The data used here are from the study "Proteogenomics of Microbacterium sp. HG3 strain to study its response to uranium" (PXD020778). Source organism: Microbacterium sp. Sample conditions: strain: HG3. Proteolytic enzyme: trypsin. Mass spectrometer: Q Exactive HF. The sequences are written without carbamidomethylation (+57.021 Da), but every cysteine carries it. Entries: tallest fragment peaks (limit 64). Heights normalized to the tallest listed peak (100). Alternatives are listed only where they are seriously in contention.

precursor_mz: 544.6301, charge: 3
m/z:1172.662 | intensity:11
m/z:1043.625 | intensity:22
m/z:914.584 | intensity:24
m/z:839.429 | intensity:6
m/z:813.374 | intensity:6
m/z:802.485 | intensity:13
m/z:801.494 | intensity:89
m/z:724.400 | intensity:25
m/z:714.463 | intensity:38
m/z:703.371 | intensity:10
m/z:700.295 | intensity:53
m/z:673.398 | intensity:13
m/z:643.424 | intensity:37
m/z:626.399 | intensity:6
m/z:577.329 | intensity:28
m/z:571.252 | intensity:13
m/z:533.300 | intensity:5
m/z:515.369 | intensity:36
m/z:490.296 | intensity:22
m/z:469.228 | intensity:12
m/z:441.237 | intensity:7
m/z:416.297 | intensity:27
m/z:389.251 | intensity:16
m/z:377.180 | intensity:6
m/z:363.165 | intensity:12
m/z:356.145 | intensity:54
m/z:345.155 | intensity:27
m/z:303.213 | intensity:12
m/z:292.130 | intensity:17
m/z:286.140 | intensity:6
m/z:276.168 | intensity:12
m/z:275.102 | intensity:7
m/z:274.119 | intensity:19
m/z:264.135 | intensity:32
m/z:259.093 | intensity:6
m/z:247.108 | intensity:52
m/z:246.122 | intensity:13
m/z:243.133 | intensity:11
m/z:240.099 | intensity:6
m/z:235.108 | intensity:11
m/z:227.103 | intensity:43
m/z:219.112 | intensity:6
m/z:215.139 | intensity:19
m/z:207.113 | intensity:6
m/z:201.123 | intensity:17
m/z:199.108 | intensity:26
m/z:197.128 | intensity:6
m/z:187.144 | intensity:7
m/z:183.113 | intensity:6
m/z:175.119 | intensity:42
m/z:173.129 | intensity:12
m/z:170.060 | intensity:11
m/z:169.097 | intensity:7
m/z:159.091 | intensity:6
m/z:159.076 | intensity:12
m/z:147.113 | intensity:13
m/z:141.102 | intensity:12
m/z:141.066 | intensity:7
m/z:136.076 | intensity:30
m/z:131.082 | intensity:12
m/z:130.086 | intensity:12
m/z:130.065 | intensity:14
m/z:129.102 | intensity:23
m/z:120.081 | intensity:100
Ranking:
#1 QYAPEEISAQVLRK [0.99]
Molecular formula: C72H118N20O23 | Theoretical neutral mass: 1630.8679 Da | Precursor error: +0.4 ppm | Share of listed intensity explained: 66% | Cleavages seen: 12 of 13 | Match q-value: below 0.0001 | From protein: Chaperone protein DnaK (dnaK_1, A0A4Y4B509) | Measured neutral mass: 1630.868 Da | Order not fixed by the main ion series: Q1-Y2
Fragment annotation: {"y1+": 147.113, "y2+": 303.213, "y3+": 416.297, "y4+": 515.369, "y5+": 643.424, "y6+": 714.463, "y7+": 801.494, "y8+": 914.584, "y9+": 1043.625, "y10+": 1172.662, "b2+": 292.130, "b3+": 363.165, "y1-H2O+": 129.102, "y1-NH3+": 130.086, "y5-NH3+": 626.399, "b2-H2O+": 274.119, "b2-NH3+": 275.102, "b3-H2O+": 345.155, "b5-H2O+": 571.252, "b6-H2O+": 700.295, "b7-H2O+": 813.374, "a2+": 264.135, "internal SA-CO": 131.082, "internal SA-H2O": 141.066, "internal AP-CO": 141.102, "internal SA": 159.076, "internal AP": 169.097, "internal IS-CO": 173.129, "internal IS-H2O": 183.113, "internal PE-CO": 199.108, "internal IS": 201.123, "internal YA-CO": 207.113, "internal EI-CO": 215.139, "internal PE": 227.103, "internal YA": 235.108, "internal EI": 243.133, "internal EE": 259.093, "internal PEE": 356.145, "internal PEEI": 469.228, "imm(Y)": 136.076}